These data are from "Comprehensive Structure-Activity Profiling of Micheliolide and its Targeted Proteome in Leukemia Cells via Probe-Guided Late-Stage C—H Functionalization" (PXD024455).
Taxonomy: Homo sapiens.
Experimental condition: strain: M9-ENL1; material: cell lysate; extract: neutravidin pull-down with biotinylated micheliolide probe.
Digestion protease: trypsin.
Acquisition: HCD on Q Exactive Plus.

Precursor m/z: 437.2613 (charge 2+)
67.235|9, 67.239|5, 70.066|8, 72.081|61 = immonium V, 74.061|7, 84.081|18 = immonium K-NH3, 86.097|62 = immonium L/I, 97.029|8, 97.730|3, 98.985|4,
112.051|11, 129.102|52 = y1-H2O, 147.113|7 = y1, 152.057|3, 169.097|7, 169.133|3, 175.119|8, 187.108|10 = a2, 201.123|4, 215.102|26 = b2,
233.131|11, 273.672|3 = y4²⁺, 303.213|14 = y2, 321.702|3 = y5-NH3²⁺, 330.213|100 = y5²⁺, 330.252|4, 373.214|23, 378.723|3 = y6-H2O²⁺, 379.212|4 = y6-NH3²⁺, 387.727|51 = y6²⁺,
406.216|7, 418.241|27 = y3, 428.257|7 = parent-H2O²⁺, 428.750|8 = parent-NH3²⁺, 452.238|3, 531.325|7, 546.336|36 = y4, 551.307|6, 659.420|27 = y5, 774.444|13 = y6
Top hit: VDIKDRK - 0.99
Modified residues: none; Molecular formula: C37H68N12O12; Bonds covered: 6 of 6; Protein: GTP-binding nuclear protein Ran (RAN, P62826); Protein positions: 124-130; Protein's organism: Homo sapiens; Order taken from the database: none